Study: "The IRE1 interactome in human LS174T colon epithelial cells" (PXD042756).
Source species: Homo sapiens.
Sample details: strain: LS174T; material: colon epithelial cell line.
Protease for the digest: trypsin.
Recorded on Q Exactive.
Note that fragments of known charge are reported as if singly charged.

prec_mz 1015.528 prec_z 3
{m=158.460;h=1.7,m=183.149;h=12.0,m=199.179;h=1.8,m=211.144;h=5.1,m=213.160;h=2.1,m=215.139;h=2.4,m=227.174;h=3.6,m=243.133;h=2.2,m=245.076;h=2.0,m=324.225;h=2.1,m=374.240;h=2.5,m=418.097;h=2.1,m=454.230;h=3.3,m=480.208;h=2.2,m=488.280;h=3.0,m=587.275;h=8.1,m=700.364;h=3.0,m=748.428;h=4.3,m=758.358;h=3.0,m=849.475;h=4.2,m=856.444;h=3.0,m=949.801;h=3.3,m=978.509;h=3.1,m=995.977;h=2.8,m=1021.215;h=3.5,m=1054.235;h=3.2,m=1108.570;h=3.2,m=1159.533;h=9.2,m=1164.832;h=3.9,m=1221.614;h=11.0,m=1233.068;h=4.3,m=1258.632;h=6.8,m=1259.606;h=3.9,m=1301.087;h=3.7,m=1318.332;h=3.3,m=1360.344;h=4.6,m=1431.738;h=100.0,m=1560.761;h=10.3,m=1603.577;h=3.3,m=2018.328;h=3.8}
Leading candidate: LLDNMIGVGDMVLLEPLNEETFINNLK, 99%
Modified residues: none
Formula: C135H222N32O43S2
Calculated mass: 3043.5610 Da
Intensity explained: 76%
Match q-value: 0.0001
Organism: Homo sapiens
Specificity: one end was not made by the enzyme
Peak labels: [(374.240, "y3"), (488.280, "y4"), (748.428, "y6"), (849.475, "y7"), (978.509, "y8"), (1221.614, "y10"), (1431.738, "y12"), (1560.761, "y13"), (227.174, "b2"), (587.275, "b5"), (700.364, "b6"), (856.444, "b8"), (1159.533, "b11"), (1258.632, "b12"), (199.179, "a2"), (183.149, "internal PL-CO"), (211.144, "internal PL"), (213.160, "internal VL"), (215.139, "internal LE-CO"), (243.133, "internal LE")]